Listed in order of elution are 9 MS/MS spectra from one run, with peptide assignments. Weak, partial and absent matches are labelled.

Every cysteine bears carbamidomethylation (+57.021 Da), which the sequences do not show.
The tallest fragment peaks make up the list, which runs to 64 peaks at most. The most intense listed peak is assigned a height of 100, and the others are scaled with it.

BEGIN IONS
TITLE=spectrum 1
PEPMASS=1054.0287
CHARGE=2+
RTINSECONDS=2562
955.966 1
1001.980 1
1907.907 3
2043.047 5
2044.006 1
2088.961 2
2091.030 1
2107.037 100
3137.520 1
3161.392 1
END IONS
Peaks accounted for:
1907.907	y17
2107.037	precursor
Plausible peptides: {"AKPAGNVHLTCM[+15.9949]VTGFYPK": "60%"}

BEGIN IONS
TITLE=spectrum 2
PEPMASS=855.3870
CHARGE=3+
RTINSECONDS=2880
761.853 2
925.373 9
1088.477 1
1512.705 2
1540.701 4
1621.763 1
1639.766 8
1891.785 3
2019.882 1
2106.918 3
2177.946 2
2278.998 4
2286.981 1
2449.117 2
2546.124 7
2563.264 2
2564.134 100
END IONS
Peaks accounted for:
761.853	b15-H2O^2
925.373	y7
1512.705	a15
1540.701	b15
1621.763	b16-H2O
1639.766	b16
1891.785	y16
2019.882	y17
2106.918	y18
2177.946	y19
2278.998	y20
2286.981	b21
2449.117	y22
2564.134	precursor
Plausible peptides: {"DGITASKPEGTGW[+15.9949]SHVPMCMQMK": "40%", "DGITASKPEGTGWSH[+15.9949]VPMCMQMK": "15%", "DGITASKPEGTGWSHVPM[+15.9949]CMQMK": "15%", "DGITASKPEGTGWSHVPMCM[+15.9949]QMK": "5%"}

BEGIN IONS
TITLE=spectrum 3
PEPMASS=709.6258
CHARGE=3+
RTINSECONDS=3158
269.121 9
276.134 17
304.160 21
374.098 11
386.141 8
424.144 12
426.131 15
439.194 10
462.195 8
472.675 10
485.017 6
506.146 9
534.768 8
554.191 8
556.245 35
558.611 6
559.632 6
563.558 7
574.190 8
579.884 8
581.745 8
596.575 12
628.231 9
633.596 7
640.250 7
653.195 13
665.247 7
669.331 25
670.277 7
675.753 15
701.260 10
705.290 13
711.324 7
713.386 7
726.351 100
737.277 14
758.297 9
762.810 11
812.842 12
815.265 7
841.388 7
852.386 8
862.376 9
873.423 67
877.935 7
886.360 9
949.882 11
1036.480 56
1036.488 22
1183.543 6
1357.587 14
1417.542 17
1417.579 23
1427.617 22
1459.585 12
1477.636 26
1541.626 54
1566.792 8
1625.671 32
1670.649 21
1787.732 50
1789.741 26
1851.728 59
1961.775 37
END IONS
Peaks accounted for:
276.134	b2
304.160	y2
426.131	internal-YM[+15.9949]D
439.194	b3
554.191	internal-QYM[+15.9949]D
556.245	y4
563.558	y13^3
669.331	y5
701.260	b5
705.290	y11-NH3^2
726.351	y6
762.810	y12-NH3^2
873.423	y7
1036.488	y8
1477.636	y12-CH4SO
1541.626	y12
1670.649	y13-H2O
1787.732	y14-CH4SO
1851.728	y14
1961.775	y15-H2O
Plausible peptides: {"FQYM[+15.9949]DQDM[+15.9949]YFGLHDER": "99%"}
Error: +2.2 ppm
Bonds covered: 10 of 15

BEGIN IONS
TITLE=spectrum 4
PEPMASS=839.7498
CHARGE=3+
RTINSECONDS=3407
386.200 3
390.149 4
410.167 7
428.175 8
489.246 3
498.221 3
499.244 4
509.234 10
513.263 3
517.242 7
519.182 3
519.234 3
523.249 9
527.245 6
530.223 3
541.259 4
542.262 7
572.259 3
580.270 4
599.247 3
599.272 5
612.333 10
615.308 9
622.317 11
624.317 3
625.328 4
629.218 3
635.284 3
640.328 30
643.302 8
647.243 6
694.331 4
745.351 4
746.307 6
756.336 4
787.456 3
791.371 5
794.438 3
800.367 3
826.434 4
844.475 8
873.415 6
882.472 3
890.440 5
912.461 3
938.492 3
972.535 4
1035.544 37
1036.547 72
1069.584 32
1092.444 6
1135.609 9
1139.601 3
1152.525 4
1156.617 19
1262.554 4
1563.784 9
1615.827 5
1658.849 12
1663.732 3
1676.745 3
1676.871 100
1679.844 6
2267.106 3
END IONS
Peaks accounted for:
386.200	b4
489.246	a5
517.242	b5
745.351	b7
787.456	y7
844.475	y8
873.415	b8
972.535	y9
1069.584	y10
1139.601	y11-NH3
1156.617	y11
1262.554	b11
Plausible peptides: {"AVSQMVEQM[+15.9949]NQVSPQGTEVTLPK": "90%"}
Error: +1.0 ppm
Bonds covered: 10 of 22

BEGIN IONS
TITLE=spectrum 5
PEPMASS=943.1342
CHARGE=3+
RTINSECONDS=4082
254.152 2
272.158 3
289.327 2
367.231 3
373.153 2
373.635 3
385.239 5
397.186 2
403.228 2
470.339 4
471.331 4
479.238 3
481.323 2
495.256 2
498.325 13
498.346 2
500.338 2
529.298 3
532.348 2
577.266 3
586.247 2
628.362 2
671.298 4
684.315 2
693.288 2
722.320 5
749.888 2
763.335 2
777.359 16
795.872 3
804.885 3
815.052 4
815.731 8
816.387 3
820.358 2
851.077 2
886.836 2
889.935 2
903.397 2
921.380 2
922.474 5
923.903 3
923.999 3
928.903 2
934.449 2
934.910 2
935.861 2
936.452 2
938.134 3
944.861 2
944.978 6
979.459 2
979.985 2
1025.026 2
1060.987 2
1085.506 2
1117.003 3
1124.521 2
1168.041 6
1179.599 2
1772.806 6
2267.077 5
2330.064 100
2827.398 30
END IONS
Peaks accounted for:
254.152	b3-H2O
272.158	b3
367.231	b4-H2O
373.153	internal-PM[+15.9949]Q
385.239	b4
498.325	b5
577.266	y9^2
671.298	y11^2
795.872	y14-H2O^2
804.885	y14^2
979.459	y17^2
1117.003	y19^2
2330.064	y20
Plausible peptides: {"IGTLLPM[+15.9949]QSVYPGITSHVHVQMCDK": "90%"}
Error: -2.1 ppm
Bonds covered: 8 of 24

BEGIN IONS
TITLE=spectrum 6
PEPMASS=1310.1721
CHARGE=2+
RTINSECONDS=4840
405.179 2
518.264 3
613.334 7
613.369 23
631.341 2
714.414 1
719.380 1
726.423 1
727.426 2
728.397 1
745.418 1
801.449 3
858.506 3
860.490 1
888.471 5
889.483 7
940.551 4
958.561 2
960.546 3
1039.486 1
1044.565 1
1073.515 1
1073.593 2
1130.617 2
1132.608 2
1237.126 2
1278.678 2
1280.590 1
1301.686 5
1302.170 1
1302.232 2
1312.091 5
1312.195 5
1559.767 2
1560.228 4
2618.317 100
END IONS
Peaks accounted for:
405.179	b4
518.264	b5
613.334	b6-H2O
613.369	y5
631.341	b6
714.414	y6
726.423	b7-H2O
801.449	y7
888.471	y8
940.551	b9-H2O
958.561	b9
1044.565	y10
1073.593	b10
1130.617	b11
Plausible peptides: {"SVSMIILLTDGM[+15.9949]PNSGVSSTPQIQK": "90%"}
Error: +0.0 ppm
Bonds covered: 11 of 24

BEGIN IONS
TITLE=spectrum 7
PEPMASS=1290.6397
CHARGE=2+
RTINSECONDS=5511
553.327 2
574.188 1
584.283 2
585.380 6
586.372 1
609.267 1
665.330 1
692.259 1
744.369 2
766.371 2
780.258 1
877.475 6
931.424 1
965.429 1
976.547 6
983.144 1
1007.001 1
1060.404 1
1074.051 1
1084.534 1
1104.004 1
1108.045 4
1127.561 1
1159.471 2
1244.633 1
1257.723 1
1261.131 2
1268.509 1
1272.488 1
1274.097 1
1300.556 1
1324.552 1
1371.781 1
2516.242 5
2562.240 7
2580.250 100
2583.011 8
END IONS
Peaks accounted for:
585.380	y5
766.371	b7-H2O
877.475	y7
931.424	b8
976.547	y8
1108.045	y19^2
1257.723	y11
1371.781	y12
2580.250	precursor
Plausible peptides: {"TTYFGTIM[+15.9949]MM[+15.9949]NPALVEYPISLR": "55%", "TTYFGTIM[+15.9949]M[+15.9949]MNPALVEYPISLR": "30%"}

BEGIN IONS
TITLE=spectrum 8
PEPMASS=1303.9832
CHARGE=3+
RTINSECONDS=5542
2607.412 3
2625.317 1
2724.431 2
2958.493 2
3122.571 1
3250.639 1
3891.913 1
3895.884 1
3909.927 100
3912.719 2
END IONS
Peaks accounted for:
2625.317	y25
2724.431	y26
2958.493	y28
3909.927	precursor
Plausible peptides: {"ALEM[+15.9949]SLQYSFVTPLTSMVVTKPETDEGPEGPLIADK": "50%", "ALEMSLQYSFVTPLTSM[+15.9949]VVTKPETDEGPEGPLIADK": "10%"}

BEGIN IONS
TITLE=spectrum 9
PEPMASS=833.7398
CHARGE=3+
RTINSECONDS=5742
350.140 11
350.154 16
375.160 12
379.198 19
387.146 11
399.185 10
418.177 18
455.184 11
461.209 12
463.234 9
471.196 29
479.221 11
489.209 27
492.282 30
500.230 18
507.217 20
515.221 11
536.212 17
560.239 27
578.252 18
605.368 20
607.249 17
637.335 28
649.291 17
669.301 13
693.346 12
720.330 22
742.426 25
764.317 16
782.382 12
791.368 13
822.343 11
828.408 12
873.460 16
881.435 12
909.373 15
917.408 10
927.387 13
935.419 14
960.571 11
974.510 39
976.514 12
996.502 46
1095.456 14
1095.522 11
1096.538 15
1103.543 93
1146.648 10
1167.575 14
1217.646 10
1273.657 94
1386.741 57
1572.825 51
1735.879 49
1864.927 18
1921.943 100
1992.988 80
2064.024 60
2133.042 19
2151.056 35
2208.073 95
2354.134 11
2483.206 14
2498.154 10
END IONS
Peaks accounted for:
379.198	y3
463.234	internal-YWL
479.221	a6
489.209	b6-H2O
492.282	y4
507.217	b6
536.212	internal-GEYW
560.239	b7-H2O
578.252	b7
605.368	y5
637.335	y11^2
742.426	y6
764.317	b9
873.460	y7
909.373	b10-H2O
927.387	b10
974.510	y8
1095.456	b11-H2O
1095.522	y20-H2O^2
1103.543	y9
1273.657	y11
1386.741	y12
1572.825	y13
1735.879	y14
1864.927	y15
1921.943	y16
1992.988	y17
2064.024	y18
2133.042	y19-H2O
2151.056	y19
2208.073	y20
Plausible peptides: {"SGFGSAAGEYWLGLETMHLLTMK": "99%"}
Error: +0.1 ppm
Bonds covered: 17 of 22

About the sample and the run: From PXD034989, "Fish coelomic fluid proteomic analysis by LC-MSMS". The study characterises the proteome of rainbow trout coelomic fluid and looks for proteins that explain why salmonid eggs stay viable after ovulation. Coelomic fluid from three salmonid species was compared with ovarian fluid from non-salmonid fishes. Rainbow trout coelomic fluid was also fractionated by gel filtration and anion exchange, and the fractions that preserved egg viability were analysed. The sample was digested using trypsin. The spectra were recorded on timsTOF Pro.